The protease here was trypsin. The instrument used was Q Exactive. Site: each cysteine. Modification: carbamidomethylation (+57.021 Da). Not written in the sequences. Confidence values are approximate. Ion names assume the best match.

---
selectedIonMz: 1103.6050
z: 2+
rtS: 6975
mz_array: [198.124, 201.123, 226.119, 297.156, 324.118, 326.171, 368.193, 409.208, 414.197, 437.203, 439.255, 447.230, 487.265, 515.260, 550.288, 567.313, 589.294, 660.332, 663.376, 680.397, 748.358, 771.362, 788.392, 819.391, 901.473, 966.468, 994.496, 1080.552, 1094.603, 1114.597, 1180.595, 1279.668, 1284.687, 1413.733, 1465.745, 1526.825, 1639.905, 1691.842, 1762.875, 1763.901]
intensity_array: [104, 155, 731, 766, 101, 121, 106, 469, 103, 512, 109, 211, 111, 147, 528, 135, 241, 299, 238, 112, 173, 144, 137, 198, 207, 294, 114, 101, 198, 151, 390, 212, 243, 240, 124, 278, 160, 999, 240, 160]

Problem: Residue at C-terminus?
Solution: Lysine, written K.

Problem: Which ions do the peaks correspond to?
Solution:
- 226.12: b2
- 550.29: b5-NH3
- 437.20: b4-NH3
- 660.33: y7
- 1526.83: y15
- 1284.69: y13
- 589.29: y6
- 1413.73: y14
- 663.38: b6-NH3
- 901.47: y9
- 1094.60: prec-H2O++
- 1639.91: y16
- 1114.60: y11
- 771.36: y8-NH3
- 788.39: y8
- 567.31: b5
- 326.17: int. PDI
- 680.40: b6
- 439.26: int. PDIL
- 198.12: a2
- 414.20: int. EGLN
- 324.12: b3-NH3

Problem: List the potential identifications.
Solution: QPDILILEGLNVLQAGAQEGK, confident, 99%
Further peaks fit a co-eluting peptide: AFPQAPEWVTLFASVDNASR (2+), giving y4 447.23, b5 515.26, y7 748.36, y8 819.39, y9 966.47, y11 1180.60, y12 1279.67, y13 1465.75, y15 1691.84, y16 1762.88